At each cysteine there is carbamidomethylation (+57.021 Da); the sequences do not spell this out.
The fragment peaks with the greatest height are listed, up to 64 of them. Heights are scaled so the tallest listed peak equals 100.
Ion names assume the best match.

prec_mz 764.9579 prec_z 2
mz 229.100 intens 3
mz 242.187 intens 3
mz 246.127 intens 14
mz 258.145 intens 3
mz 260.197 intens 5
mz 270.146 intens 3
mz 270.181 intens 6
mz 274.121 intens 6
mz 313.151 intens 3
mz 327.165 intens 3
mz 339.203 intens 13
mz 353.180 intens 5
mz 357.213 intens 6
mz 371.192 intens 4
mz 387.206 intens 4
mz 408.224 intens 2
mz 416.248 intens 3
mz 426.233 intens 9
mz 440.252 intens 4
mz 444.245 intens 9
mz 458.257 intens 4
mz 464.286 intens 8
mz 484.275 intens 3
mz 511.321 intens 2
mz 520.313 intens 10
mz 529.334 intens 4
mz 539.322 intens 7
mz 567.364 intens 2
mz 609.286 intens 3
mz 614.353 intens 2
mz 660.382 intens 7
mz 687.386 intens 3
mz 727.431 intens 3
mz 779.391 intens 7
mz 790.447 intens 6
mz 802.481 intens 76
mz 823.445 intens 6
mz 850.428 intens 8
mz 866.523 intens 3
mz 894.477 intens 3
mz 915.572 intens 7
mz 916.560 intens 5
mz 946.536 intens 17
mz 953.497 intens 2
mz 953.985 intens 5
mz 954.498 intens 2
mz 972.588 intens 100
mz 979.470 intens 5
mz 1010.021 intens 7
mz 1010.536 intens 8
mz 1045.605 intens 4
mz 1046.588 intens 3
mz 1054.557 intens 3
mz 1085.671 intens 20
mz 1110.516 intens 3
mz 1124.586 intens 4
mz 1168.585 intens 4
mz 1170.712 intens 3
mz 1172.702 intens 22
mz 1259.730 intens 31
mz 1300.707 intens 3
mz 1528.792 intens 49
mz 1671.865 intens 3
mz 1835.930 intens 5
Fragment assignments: nothing assigned
Proposed peptides: no peptide assigned

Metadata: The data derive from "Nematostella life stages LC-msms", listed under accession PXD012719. The material is from Nematostella vectensis. Proteins were cut into peptides with trypsin. Tandem mass spectra were obtained on Q Exactive. The software merged each recognised isotope cluster into one peak at charge 1.